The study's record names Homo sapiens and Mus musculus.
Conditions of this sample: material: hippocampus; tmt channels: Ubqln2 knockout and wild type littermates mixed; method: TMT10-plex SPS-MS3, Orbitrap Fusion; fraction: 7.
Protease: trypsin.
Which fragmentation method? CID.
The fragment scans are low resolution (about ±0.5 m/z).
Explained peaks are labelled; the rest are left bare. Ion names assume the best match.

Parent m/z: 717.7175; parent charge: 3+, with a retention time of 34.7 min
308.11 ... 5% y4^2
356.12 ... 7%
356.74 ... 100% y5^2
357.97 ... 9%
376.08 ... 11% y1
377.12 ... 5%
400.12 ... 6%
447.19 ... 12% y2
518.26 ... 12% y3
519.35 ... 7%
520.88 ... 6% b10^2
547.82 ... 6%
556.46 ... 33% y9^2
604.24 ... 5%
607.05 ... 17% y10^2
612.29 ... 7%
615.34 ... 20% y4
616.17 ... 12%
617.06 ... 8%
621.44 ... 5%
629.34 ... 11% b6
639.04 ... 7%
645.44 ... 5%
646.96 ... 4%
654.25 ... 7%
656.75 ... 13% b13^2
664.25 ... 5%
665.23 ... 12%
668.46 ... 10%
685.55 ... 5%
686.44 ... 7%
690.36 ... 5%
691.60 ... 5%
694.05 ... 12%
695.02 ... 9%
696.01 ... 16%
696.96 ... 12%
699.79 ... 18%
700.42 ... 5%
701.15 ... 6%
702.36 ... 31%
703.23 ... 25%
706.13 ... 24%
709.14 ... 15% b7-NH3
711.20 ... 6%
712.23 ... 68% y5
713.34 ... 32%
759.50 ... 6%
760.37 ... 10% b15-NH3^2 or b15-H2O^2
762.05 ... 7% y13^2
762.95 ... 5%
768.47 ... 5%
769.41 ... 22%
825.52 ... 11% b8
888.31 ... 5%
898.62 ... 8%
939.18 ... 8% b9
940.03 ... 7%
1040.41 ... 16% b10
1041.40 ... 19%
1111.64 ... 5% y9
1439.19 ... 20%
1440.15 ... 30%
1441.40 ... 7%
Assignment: NSRPSSPVNTPSSQPPAAK[TMT6plex]
Probability: 0.99
Modifications: a TMT 6/10/11-plex tag on K19 | Molecular formula: C88[13C]4H152N27[15N]O31 | Calculated monoisotopic mass: 2150.1283 Da | Precursor error: +1.1 ppm | Intensity explained: 44% | Backbone bonds with an ion: 10 of 18 | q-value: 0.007 | From protein: Protein enabled homolog (Enah, Q03173) | Location: 350-368 | Protein's organism: Mus musculus